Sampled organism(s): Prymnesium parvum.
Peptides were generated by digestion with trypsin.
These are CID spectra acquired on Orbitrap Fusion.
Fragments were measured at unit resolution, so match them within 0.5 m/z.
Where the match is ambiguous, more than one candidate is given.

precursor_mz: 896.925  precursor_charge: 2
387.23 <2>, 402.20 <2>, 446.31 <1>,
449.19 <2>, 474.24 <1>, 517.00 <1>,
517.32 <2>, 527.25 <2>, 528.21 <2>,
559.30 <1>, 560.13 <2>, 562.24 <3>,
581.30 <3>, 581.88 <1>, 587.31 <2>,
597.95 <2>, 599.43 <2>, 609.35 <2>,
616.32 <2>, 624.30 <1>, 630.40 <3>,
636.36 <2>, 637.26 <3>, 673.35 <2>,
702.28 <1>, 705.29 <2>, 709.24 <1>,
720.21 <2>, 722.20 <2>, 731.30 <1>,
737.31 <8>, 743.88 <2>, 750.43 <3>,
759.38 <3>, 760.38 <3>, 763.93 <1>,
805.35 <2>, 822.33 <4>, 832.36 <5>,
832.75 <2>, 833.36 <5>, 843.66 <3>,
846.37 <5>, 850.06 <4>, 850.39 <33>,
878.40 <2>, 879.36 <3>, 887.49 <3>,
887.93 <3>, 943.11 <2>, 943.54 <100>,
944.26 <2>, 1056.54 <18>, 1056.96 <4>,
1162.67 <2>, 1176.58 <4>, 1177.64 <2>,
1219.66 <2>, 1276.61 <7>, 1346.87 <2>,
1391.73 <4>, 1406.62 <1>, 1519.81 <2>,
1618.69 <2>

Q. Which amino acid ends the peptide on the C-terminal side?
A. R, that is, arginine.

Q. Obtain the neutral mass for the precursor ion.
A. The neutral mass is 1791.835 Da, from (m/z − 1.00728) × 2.

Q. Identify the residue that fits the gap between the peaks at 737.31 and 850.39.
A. The interval measures 113.08 and matches leucine or isoleucine (L/I), residue mass 113.08.

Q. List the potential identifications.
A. LC[+57.0215]QDGYIPSEQDVLR
Chance of being right: 99%

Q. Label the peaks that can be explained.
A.
| m/z | ion |
|---|---|
| 630.40 | y5 |
| 737.31 | b6 |
| 759.38 | y6 |
| 822.33 | a7 |
| 832.36 | b7-H2O |
| 833.36 | b7-NH3 |
| 846.37 | y7 |
| 850.39 | b7 |
| 887.93 | parent-H2O++ |
| 943.54 | y8 |
| 1056.54 | y9 |
| 1219.66 | y10 |
| 1276.61 | y11 |
| 1391.73 | y12 |
| 1406.62 | b12 |
| 1519.81 | y13 |

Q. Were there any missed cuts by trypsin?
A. No.

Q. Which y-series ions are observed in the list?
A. y5, y6, y7, y8, y9, y10, y11, y12 and y13.

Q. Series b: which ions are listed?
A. b6, b7 and b12.